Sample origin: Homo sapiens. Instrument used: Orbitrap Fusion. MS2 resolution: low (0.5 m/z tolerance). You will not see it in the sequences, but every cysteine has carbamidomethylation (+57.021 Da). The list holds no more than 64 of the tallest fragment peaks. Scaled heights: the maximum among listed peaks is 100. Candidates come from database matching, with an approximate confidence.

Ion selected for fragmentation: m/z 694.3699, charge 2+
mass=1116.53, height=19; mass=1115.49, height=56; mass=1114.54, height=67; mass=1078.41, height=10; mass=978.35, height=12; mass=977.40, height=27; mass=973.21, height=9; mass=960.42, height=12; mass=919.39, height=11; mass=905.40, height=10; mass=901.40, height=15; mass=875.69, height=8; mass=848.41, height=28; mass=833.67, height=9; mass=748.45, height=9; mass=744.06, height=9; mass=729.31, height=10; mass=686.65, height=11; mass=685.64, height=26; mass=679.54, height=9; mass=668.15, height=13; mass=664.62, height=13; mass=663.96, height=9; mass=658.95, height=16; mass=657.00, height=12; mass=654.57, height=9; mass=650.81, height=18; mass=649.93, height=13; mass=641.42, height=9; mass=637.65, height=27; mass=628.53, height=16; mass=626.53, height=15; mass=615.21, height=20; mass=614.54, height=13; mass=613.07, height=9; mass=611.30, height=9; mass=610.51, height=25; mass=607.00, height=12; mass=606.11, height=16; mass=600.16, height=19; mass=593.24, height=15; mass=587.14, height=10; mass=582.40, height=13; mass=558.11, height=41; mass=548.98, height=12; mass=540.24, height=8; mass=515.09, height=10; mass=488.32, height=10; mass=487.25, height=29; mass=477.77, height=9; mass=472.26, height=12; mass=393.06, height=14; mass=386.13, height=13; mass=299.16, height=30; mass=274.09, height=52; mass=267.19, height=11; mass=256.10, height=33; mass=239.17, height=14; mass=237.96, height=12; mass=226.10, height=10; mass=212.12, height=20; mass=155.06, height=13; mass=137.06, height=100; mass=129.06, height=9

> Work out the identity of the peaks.
ion	m/z
y1	155.06
y2	212.12
y3	299.16
y4	386.13
y5	487.25
y6	600.16
y8	848.41
y9	977.40
y10	1114.54
y10 2+	558.11
b2	274.09
b4	540.24
b5	641.42
b7	901.40
y1-H2O	137.06
y9-NH3	960.42
b2-H2O	256.10
y5 iso1	488.32
y9 iso1	978.35
y10 iso1	1115.49

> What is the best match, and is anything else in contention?
HK(+8.01)HETFITSSGK(+8.01), probability 0.99

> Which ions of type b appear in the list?
b2, b4, b5 and b7.

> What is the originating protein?
Protein virilizer homolog (VIRMA, Q69YN4), residues 1594 to 1605.

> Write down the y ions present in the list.
y1, y2, y3, y4, y5, y6, y8, y9 and y10.